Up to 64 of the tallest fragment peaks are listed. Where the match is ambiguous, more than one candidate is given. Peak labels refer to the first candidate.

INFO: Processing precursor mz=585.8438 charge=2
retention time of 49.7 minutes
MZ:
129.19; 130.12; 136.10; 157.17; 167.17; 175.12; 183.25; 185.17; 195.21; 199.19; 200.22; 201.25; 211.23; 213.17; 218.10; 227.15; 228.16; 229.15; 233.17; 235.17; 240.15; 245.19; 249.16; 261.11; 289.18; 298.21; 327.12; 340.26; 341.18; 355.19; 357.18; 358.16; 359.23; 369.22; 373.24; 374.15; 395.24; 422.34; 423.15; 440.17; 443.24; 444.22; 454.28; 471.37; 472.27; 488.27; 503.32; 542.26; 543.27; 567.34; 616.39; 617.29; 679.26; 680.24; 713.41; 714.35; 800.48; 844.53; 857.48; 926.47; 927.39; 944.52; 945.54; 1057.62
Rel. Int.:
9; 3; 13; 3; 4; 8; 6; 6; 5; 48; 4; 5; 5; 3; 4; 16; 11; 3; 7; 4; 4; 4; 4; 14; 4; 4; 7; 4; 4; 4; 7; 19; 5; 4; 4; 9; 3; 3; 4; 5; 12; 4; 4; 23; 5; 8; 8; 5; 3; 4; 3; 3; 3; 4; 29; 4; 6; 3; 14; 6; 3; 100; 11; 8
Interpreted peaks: y1-H2O+ (157.17), y1+ (175.12), a2+ (199.19), b2+ (227.15), y3-H2O+ (341.18), y7++ (357.18), y3+ (359.23), b5-H2O+ (440.17), y5+ (503.32), y6+ (616.39), y7+ (713.41), y7+ isotope (714.35), y8+ (800.48), y9+ (857.48), y10-H2O+ (926.47), y10+ (944.52), y10+ isotope (945.54), y11+ (1057.62)
Peptide candidates:
* IISGSPLGSLAR 0.99
Theoretical neutral mass: 1169.6768 Da
Precursor error: -3.2 ppm
Intensity explained: 51%
Bonds covered: 9 of 11
From protein: Caspase recruitment domain-containing protein 11 (CARD11, Q9BXL7)
Neutral mass: 1169.673 Da
Order not fixed by the main ion series: G8-S9, L10-A11

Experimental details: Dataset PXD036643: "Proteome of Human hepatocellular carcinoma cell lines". Sample from Homo sapiens. Sample details: run type: fraction series; strain: HCCLM3; material: cultured cells; health: hepatocellular carcinoma; medium: DMEM with 10% fetal bovine serum; extract: whole-cell lysate tryptic peptides, high-pH reversed-phase fractionated; fraction: 1. The proteins had been digested by trypsin. Run on Q Exactive HF, fragmented with HCD. Fragment m/z values are accurate only to about 0.5.